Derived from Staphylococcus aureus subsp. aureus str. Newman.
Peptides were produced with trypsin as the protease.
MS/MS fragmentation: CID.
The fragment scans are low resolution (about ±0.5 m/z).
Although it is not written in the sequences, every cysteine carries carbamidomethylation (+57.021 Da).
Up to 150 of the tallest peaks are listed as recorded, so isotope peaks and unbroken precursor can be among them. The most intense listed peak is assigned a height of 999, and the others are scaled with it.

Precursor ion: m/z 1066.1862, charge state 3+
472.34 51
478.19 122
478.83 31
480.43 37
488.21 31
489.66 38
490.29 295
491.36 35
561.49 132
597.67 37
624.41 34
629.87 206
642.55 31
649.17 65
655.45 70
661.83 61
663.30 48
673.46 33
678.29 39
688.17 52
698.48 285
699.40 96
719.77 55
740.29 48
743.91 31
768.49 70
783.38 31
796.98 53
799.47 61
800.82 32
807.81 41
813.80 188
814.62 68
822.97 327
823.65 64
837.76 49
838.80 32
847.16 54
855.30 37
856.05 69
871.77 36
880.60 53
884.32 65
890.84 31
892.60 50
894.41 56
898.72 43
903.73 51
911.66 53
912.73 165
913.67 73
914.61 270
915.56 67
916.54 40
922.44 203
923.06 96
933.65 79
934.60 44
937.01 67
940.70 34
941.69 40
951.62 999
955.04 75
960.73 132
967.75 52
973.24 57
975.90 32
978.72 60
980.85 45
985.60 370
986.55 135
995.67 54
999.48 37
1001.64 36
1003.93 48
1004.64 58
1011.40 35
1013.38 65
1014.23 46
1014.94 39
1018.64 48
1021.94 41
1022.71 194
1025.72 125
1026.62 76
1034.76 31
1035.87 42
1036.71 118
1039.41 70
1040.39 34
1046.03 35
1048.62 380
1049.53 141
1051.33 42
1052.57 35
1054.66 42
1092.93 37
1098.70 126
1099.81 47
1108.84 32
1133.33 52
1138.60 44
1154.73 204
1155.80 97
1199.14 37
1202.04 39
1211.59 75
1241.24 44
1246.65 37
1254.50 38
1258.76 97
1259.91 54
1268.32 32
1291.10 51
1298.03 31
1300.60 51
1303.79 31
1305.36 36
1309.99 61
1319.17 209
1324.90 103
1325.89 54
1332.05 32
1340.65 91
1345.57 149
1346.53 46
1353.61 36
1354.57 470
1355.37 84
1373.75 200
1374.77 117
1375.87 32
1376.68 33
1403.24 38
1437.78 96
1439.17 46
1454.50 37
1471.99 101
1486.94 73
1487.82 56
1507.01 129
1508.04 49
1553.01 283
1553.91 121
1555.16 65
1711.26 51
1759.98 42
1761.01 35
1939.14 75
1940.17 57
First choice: STEDR(+10)EALLEGLLDGTIDCIATDHAPHAR(+10) (prob. 99%)
PTMs: a heavy SILAC label on R5 and a heavy SILAC label on R29 | Elemental formula: C120[13C]12H214N32[15N]8O49S | Precursor error: -0.1 ppm | Backbone bonds with an ion: 18 of 28 | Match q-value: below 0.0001 | From protein: Dihydroorotase (pyrC, P65905) | Taxon: Staphylococcus aureus | Order not fixed by the main ion series: S1-E3, R5-A7, G11-L12, G15-T16, T22-D23, P26-A28
Assigned peaks:
490.29  y4
491.36  y4 iso1
561.49  y5
629.87  y11^2+
698.48  y6
699.40  y6 iso1
799.47  b7
822.97  y15^2+
856.05  b16^2+
880.60  y16^2+
912.73  b17^2+
914.61  y8
915.56  y8 iso1
922.44  y25^3+
960.73  y26^3+
985.60  y9
986.55  y9 iso1
1025.72  b9
1026.62  b9 iso1
1098.70  y10
1099.81  y10 iso1
1154.73  b10
1155.80  b10 iso1
1258.76  y11
1259.91  y11 iso1
1324.90  b12
1325.89  b12 iso1
1345.57  b25-H2O^2+
1354.57  b25^2+
1373.75  y12
1374.77  y12 iso1
1437.78  b13
1486.94  y13
1487.82  y13 iso1
1507.01  b28^2+
1553.01  b14
1553.91  b14 iso1
1759.98  y16
1761.01  y16 iso1
1939.14  b18
1940.17  b18 iso1